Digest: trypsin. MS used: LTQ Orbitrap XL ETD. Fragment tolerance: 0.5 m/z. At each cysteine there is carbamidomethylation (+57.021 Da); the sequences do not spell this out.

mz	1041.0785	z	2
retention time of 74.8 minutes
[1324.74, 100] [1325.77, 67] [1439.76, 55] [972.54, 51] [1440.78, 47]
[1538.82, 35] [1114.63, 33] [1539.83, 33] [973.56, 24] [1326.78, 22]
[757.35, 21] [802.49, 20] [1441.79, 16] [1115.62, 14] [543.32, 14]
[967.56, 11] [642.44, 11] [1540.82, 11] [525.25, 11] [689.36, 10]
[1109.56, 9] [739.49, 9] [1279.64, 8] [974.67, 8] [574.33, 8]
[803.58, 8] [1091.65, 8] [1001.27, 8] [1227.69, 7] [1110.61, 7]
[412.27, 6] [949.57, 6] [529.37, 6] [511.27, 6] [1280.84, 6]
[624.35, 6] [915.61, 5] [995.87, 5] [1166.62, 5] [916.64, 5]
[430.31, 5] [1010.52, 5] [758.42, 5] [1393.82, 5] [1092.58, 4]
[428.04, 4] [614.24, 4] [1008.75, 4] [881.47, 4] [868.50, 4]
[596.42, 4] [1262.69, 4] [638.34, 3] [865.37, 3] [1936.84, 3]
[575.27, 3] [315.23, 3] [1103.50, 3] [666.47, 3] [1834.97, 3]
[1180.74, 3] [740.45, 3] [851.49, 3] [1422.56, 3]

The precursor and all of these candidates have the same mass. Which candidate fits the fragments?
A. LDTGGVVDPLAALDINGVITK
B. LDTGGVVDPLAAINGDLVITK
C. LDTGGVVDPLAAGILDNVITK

Choice C, LDTGGVVDPLAAGILDNVITK. How many b and y ions match? 12 for A, 13 for B and 18 for C.

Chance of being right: 99%
Labelled peaks: b6-H2O = 525.25; b6 = 543.32; y5 = 574.33; y5 isotope = 575.27; b7-H2O = 624.35; b7 = 642.44; y6 = 689.36; b8-H2O = 739.49; b8-H2O isotope = 740.45; b8 = 757.35; b8 isotope = 758.42; y7 = 802.49; y7 isotope = 803.58; y8 = 915.61; b10-H2O = 949.57; b10 = 967.56; y9 = 972.54; y9 isotope = 973.56; a11 = 1010.52; b12-H2O = 1091.65; b12-H2O isotope = 1092.58; b12 = 1109.56; b12 isotope = 1110.61; y11 = 1114.63; y11 isotope = 1115.62; b13 = 1166.62; y12 = 1227.69; b14 = 1279.64; y13 = 1324.74; y13 isotope = 1325.77; y14 = 1439.76; y14 isotope = 1440.78; y15 = 1538.82; y15 isotope = 1539.83; y19-H2O = 1834.97